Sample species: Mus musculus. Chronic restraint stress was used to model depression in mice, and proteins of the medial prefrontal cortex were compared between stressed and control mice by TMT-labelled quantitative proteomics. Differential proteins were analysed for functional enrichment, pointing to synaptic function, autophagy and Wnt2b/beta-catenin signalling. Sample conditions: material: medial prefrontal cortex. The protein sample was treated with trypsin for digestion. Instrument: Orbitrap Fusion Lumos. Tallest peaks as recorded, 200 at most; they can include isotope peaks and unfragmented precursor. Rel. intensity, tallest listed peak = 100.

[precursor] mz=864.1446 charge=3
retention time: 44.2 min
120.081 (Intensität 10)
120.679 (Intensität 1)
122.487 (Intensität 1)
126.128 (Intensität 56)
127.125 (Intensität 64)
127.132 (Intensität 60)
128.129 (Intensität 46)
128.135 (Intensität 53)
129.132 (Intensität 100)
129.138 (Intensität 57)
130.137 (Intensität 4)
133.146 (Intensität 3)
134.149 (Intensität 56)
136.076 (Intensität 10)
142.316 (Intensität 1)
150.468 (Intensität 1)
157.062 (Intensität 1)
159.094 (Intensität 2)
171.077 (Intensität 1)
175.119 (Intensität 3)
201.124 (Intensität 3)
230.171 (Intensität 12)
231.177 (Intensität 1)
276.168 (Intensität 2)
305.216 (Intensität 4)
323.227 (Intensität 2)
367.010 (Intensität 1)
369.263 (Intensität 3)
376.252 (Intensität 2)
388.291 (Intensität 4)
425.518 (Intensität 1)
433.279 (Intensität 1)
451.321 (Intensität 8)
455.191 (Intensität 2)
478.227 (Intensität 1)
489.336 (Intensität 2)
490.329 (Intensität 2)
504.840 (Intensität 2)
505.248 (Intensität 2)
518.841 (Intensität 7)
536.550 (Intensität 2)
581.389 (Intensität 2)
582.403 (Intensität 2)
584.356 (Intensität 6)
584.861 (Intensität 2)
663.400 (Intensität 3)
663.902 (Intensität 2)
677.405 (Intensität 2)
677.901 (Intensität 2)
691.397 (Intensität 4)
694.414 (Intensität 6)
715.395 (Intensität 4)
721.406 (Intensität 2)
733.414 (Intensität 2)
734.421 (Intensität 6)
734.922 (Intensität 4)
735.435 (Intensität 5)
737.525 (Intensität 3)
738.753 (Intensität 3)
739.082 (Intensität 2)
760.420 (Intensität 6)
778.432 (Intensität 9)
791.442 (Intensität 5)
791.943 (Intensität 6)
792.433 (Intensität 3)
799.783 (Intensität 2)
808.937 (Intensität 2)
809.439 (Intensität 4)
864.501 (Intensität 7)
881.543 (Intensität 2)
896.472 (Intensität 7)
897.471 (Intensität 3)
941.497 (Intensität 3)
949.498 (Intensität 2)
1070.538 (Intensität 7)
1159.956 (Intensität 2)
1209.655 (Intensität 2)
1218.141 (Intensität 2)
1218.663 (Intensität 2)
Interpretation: (+304.21)-K(+304.21)LGEMWNNLSDNEK(+304.21) [near certain]
Modifications: a TMTpro tag on the N-terminus, a TMTpro tag on K1 and a TMTpro tag on K14; Formula: C95[13C]21H187N23[15N]6O34S; Monoisotopic mass: 2589.4043 Da; Mass error: +3.0 ppm; Explained intensity: 80%; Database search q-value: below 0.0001; Organism: Mus musculus
Peak labels: 126.128 reporter ion, 127.125 reporter ion, 127.132 reporter ion, 128.129 reporter ion, 128.135 reporter ion, 129.132 reporter ion, 129.138 reporter ion, 130.137 reporter ion, 133.146 reporter ion, 134.149 reporter ion, 159.094 imm. W, 305.216 tag ion, 369.263 b1++, 451.321 y1, 518.841 b4++, 584.356 b5++, 584.861 b5++ iso1, 677.405 b6++, 677.901 b6++ iso1, 694.414 y3, 734.421 b7++, 734.922 b7++ iso1, 737.525 b1, 791.442 b8++, 791.943 b8++ iso1, 809.439 y4, 896.472 y5, 897.471 y5 iso1, 1070.538 b13++